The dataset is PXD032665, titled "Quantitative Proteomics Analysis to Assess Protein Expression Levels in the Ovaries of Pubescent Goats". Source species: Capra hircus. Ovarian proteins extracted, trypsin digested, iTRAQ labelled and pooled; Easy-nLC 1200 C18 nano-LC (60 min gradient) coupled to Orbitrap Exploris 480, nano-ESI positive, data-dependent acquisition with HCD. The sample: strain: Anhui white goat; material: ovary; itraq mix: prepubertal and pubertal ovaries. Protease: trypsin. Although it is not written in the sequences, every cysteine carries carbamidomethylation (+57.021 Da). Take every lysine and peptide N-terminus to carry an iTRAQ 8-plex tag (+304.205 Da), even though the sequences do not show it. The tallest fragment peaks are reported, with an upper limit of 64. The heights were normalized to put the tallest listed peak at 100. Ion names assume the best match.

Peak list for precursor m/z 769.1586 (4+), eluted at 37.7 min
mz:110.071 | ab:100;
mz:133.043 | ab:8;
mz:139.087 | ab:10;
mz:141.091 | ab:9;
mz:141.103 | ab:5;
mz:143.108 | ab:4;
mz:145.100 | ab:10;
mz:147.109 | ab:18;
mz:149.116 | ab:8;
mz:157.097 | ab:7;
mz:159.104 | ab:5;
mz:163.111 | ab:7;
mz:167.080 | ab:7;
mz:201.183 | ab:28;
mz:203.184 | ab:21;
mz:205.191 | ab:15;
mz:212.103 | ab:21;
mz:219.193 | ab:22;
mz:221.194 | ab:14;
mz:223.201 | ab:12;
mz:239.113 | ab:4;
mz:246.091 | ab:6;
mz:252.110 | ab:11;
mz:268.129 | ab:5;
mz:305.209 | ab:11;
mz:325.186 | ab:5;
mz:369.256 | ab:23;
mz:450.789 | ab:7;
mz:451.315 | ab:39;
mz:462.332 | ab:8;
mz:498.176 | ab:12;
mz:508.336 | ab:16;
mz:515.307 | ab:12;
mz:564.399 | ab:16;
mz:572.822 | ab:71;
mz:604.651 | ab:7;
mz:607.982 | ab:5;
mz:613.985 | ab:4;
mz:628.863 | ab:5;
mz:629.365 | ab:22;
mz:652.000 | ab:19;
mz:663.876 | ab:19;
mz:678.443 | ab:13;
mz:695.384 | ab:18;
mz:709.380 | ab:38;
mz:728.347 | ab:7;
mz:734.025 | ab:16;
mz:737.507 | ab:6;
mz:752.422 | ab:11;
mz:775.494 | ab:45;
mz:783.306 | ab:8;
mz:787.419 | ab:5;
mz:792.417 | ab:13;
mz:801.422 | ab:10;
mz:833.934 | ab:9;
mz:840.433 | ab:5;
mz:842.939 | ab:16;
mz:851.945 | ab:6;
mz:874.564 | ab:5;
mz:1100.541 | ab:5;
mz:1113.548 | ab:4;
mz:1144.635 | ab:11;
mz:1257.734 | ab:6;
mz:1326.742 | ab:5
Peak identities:
y1: 451.315
y2: 564.399
y3: 678.443
y4: 775.494
y5: 874.564
b1: 737.507
b1++: 369.256
b2++: 450.789
b3++: 515.307
b4: 1144.635
b4++: 572.822
b5: 1257.734
b5++: 629.365
b6++: 709.380
b8++: 801.422
b9++: 851.945
b10+++: 613.985
b11+++: 652.000
b13++: 1100.541
b13+++: 734.025
b8-H2O++: 792.417
b9-H2O++: 842.939
internal PN: 212.103
internal TH: 239.113
internal NM: 246.091
internal HN: 252.110
internal PNI: 325.186
internal HNMD: 498.176
imm(H): 110.071
imm(C(cam)): 133.043
tag ion: 305.209
ID: KYEDICPSTHNMDVPNIK 0.99
Chemical formula: C113[13C]21H217N34[15N]3O40S2
Theoretical neutral mass: 3072.6141 Da
Explained intensity: 63%
Cleavages seen: 15 of 17
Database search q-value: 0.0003
Residues whose order the peaks leave open: P7-S8, M12-D13